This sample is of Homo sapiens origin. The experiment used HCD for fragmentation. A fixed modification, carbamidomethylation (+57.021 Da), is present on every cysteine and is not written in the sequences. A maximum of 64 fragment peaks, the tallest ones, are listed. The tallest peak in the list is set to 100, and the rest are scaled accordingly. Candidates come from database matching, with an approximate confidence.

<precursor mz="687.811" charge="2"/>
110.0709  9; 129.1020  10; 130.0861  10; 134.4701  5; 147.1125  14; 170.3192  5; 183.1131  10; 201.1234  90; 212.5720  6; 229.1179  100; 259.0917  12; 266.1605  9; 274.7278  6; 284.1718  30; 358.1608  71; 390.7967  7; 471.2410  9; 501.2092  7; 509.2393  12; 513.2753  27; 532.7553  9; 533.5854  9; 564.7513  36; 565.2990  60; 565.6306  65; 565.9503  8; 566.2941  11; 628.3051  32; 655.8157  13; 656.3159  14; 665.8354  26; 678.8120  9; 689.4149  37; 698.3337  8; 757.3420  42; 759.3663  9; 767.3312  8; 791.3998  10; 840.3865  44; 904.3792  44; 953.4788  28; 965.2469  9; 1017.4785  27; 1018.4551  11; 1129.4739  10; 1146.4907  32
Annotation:
* 110.0709 = imm H
* 129.1020 = y1-18
* 130.0861 = y1-17
* 147.1125 = y1
* 201.1234 = a2
* 229.1179 = b2
* 259.0917 = internal EE
* 266.1605 = y2-18
* 284.1718 = y2
* 358.1608 = b3
* 471.2410 = b4
* 509.2393 = y8^2
* 513.2753 = y4
* 564.7513 = y9-18^2
* 628.3051 = y5
* 655.8157 = prec-64^2
* 656.3159 = prec-64^2 13C
* 678.8120 = prec-18^2
* 757.3420 = y6
* 840.3865 = y7-64
* 904.3792 = y7
* 1017.4785 = y8
* 1129.4739 = y9-17
* 1146.4907 = y9
Possible sequences:
#1 VEELM[+15.9949]EDTQHK (confidence 0.99)
From protein: Dickkopf-related protein 3 (DKK3, Q9UBP4); Protein positions: 54-64; Measured neutral mass: 1373.607 Da